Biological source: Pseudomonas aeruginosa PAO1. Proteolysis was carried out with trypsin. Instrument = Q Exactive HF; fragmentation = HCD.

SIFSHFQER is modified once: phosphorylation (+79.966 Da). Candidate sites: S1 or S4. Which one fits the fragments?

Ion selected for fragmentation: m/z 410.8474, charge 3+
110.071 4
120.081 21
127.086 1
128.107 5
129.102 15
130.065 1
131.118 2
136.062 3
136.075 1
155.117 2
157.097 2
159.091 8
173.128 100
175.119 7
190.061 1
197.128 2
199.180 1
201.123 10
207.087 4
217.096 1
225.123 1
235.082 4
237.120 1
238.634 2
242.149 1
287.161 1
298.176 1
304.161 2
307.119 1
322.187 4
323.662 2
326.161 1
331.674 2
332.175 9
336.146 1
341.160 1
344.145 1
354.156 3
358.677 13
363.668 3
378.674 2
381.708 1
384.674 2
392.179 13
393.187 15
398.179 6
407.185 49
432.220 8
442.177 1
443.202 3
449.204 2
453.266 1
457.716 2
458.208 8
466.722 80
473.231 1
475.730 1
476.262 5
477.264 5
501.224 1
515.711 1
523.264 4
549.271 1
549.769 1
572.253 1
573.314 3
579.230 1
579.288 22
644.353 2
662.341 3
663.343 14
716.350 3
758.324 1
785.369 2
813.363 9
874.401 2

Modification site S4, peptide SIFS[Phospho]HFQER. Localization to S4 is in line with b2 at 201.123, y7^2 at 515.711 and y8^2 at 572.253; localization to S1 is not.

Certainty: 0.99
Peak labels:
173.128  a2
466.722  y7-98^2
579.288  y4
120.081  F immonium
393.187  y6-98^2
358.677  y5^2
201.123  b2
432.220  y3
175.119  y1
110.071  H immonium
523.264  y8-98^2
716.350  y5
785.369  y6-98
304.161  y2
572.253  y8^2
515.711  y7^2
344.145  y7^3
442.177  y6^2